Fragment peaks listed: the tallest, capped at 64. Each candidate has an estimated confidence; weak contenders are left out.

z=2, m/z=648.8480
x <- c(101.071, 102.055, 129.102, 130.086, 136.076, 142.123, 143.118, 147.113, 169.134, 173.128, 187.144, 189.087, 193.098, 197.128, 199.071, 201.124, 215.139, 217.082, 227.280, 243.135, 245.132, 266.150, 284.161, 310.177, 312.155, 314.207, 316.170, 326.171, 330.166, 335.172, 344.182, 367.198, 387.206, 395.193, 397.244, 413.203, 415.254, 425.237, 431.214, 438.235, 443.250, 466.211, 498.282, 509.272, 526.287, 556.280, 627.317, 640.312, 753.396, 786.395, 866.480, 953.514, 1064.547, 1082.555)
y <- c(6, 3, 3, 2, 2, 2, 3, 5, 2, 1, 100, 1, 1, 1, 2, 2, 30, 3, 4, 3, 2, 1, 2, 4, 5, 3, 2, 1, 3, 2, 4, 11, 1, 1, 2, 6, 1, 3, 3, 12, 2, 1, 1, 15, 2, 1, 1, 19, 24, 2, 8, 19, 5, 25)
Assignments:
y1 +K 147.11
y2 +Y 310.18
y3 +G 367.20
y4 +A 438.24
y5 +A 509.27
y6 +M 640.31
y7 +L 753.40
y8 +I 866.48
y9 +S 953.51
y10 +E 1082.56
b2 +TL 215.14
b3 +E 344.18
b4 +S 431.21
y1-H2O 129.10
y1-NH3 130.09
y10-H2O 1064.55
b2-H2O 197.13
b3-H2O 326.17
b4-H2O 413.20
b5-H2O 526.29
a2 187.14
int. SI-CO 173.13
int. ES-CO 189.09
int. ES-H2O 199.07
int. SI 201.12
int. ES 217.08
int. LE 243.14
int. LM 245.13
int. LES-H2O 312.16
int. SIL 314.21
int. LMA 316.17
int. LES 330.17
int. LMAA 387.21
int. LESI 443.25
immonium E 102.06
immonium Y 136.08
Suggested sequence: TLESILMAAGYK
Certainty: secure
Other contenders: none
Monoisotopic mass: 1295.6795 Da
Precursor error: +1.5 ppm
Cleavages seen: 10 of 11
Precursor neutral mass: 1295.681 Da
Residues whose order the peaks leave open: T1-L2

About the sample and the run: Proteolysis was carried out with trypsin. Note that fragmentation was by HCD.